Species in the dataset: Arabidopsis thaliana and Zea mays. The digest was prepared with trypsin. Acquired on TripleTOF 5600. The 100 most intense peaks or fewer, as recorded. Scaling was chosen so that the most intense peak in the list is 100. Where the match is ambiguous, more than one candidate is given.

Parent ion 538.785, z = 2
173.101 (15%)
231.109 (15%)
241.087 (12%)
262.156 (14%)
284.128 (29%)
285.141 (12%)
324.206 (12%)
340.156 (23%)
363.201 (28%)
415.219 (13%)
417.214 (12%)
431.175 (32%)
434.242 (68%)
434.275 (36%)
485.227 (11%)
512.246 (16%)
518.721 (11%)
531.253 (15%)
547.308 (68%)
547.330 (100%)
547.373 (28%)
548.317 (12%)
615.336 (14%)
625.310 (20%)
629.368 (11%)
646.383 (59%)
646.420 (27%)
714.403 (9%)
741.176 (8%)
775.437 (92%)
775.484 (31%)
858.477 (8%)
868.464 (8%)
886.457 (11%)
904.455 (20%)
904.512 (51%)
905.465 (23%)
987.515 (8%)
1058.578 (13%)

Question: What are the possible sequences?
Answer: ATEEVLATSR (prob. 99%)

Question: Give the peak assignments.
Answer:
ion	m/z
y(5)	547.330
y(7)	775.437
y(4)	434.242
y(6)	646.383
b(4)	431.175
b(3)-H2O	284.128
y(3)	363.201
b(6)-H2O	625.310
y(8)	904.455
b(5)-H2O	512.246
y(2)	262.156
y(4)-NH3	417.214
y(6)-NH3	629.368
y(8)-H2O	886.457
y(9)-H2O	987.515